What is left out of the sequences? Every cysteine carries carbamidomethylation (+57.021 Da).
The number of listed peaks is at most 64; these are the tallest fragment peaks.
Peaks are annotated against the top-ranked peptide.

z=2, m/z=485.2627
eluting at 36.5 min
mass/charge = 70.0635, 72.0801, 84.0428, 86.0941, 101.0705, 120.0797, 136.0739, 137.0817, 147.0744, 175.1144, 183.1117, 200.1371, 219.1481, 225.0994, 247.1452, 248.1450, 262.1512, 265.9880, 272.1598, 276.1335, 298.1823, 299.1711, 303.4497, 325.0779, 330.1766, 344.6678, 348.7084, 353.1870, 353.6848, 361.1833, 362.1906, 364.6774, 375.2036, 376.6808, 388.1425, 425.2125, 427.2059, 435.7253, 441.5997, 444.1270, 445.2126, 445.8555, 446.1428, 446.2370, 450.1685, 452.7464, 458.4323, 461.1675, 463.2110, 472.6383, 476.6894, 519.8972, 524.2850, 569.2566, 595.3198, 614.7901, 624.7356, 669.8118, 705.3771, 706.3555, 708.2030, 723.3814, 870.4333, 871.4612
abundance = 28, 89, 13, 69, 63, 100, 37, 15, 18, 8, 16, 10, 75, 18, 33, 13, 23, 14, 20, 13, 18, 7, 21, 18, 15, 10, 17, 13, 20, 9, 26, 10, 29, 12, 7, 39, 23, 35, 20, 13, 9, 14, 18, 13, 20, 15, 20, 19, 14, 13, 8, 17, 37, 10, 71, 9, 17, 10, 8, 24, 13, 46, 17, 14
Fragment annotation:
* 262.1512 = y2
* 425.2125 = y3
* 524.2850 = y4
* 595.3198 = y5
* 723.3814 = y6
* 362.1906 = y6++
* 870.4333 = y7
* 435.7253 = y7++
* 247.1452 = b2
* 375.2036 = b3
* 446.2370 = b4
* 705.3771 = y6-H2O
* 706.3555 = y6-NH3
* 353.1870 = y6-H2O++
* 353.6848 = y6-NH3++
* 427.2059 = y7-NH3++
* 219.1481 = a2
* 276.1335 = int FQ
* 299.1711 = int QAV
* 72.0801 = V immonium
* 101.0705 = Q immonium
* 120.0797 = F immonium
* 136.0739 = Y immonium
Proposed sequence: VFQAVYSR (confident)
Source protein: DUF7975 domain-containing protein (HFX_2513, I3R7I5); Residues: 113-120; Protein's organism: Haloferax mediterranei; Neutral mass: 968.511 Da; Order not fixed by the main ion series: S7-R8

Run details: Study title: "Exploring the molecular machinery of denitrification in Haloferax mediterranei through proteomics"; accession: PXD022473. The sample originates from Haloferax mediterranei ATCC 33500. Digestion of the proteins employed trypsin. For these spectra the fragmentation method was CID.